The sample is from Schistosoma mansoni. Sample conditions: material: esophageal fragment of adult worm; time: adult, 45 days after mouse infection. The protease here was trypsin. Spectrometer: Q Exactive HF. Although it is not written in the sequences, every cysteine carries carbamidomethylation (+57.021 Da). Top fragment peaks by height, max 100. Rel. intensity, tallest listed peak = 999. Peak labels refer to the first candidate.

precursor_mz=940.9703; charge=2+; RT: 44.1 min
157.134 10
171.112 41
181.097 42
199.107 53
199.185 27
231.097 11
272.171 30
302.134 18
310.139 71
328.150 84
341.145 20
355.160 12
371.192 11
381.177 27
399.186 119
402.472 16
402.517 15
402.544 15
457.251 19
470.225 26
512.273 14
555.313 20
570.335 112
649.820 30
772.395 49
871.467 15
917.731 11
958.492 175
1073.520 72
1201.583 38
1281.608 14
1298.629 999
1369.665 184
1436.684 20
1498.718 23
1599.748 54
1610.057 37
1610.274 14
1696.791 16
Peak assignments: a2+ 157.134, int(PT-CO) 171.112, int(PT-H2O) 181.097, int(PT) 199.107, int(TE) 231.097, y2+ 272.171, int(TEA) 302.134, int(PTE-H2O) 310.139, int(PTE) 328.150, int(PQD) 341.145, int(APTE) 399.186, y4+ 457.251, b5+ 512.273, y5+ 570.335, y12++ 649.820, y7+ 772.395, y8+ 871.467, y9+ 958.492, y10+ 1073.520, y11+ 1201.583, y12-NH3+ 1281.608, y12+ 1298.629, y13+ 1369.665, y14+ 1498.718, y15+ 1599.748
Rank 1: IAPTEAPQDSVSDLNAPR
Estimated confidence: 0.99
Alternative assignments: none
Mods: none
Molecular formula: C79H129N23O30
Mass error: -0.8 ppm
Cleavages seen: 12 of 17
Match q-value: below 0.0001